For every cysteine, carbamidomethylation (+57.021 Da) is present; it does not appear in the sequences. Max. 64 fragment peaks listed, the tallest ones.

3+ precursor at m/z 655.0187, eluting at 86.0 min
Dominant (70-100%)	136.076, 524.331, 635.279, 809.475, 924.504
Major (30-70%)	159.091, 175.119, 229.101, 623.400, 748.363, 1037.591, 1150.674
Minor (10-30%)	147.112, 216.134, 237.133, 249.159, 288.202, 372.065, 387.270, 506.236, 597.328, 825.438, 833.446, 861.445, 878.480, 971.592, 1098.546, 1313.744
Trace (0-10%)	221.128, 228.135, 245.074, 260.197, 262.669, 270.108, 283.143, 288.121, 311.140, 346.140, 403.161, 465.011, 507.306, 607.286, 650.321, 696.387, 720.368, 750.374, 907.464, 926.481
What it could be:
  SKADTFYLLDWVHVLR | 0.99
Modified residues: none; Molecular formula: C93H139N23O24; Bonds covered: 11 of 15; Neutral mass: 1962.034 Da
Ion assignments:
imm Y: 136.08
imm W: 159.09
y1: 175.12
b2: 216.13
int VH: 237.13
y4 2+: 262.67
int ADT-H2O: 270.11
int FY-CO: 283.14
int ADT: 288.12
y2: 288.20
int FY: 311.14
y3: 387.27
y4-NH3: 507.31
y4: 524.33
y5: 623.40
b6: 650.32
b12 2+: 720.37
y6: 809.48
y7: 924.50
y8: 1037.59
y9: 1150.67
y10: 1313.74

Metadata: Organism(s): Arabidopsis thaliana. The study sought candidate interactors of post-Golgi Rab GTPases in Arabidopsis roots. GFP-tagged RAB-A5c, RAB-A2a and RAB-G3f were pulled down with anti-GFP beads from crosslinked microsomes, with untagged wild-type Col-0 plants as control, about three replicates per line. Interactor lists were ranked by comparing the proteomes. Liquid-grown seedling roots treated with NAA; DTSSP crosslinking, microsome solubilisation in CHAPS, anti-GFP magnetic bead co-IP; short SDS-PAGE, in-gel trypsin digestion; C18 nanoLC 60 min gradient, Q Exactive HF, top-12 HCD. The sample: strain: Col-0; material: roots; treatment: naphthyl acetic acid; dose: 5 µM; time: 3 days after treatment (17 days growth); medium: 0.3x Murashige and Skoog, 1% sucrose, liquid; extract: anti-GFP co-immunoprecipitation of crosslinked microsomes. The protease here was trypsin.